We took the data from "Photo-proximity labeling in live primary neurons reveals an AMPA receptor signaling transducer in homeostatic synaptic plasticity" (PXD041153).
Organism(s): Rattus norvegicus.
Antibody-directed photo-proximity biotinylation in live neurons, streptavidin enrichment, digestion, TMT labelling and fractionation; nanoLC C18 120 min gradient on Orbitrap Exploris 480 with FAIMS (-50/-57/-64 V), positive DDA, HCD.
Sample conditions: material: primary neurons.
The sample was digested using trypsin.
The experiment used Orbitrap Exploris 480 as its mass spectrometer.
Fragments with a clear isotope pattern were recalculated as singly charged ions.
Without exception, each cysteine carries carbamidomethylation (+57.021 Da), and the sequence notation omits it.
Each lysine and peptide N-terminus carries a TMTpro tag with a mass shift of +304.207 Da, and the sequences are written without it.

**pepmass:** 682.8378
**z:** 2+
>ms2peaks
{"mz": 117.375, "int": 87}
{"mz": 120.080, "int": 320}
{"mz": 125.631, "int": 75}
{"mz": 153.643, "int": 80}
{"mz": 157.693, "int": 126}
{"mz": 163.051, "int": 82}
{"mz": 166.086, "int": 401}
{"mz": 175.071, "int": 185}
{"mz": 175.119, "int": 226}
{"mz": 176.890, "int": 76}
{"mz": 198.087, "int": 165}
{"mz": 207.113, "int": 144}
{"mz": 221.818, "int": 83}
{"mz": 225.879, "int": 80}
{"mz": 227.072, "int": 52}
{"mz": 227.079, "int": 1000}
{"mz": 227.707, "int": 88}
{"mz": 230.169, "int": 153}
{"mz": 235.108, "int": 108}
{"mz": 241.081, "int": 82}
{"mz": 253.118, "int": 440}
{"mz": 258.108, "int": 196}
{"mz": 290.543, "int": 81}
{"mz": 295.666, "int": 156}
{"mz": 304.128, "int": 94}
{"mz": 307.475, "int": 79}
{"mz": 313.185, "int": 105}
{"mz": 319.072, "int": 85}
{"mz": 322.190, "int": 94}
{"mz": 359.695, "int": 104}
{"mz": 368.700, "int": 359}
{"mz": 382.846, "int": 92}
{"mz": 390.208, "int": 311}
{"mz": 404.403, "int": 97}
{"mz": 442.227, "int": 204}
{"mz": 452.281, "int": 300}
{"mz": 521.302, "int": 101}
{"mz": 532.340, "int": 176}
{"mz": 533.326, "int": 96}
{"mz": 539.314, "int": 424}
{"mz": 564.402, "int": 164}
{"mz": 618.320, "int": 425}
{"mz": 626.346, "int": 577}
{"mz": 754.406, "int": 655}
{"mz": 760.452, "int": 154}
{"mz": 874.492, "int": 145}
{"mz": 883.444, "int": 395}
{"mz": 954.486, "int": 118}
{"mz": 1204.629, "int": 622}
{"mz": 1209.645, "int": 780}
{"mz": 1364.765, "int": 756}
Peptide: FSSQEAASSF
ID confidence: 99%
Precursor mass error: +2.2 ppm
Intensity explained: 32%
Backbone bonds with an ion: 8 of 9
Protein: Propionyl-CoA carboxylase alpha chain, mitochondrial (Pcca, P14882)
Observed mass: 1363.661 Da
Specificity: one end was not made by the enzyme
Ions assigned: 120.080 is imm(F) | 166.086 is y1 | 235.108 is y2-H2O | 253.118 is y2 | 452.281 is b1 | 521.302 is b2-H2O | 539.314 is b2 | 626.346 is b3 | 754.406 is b4 | 883.444 is b5 | 954.486 is b6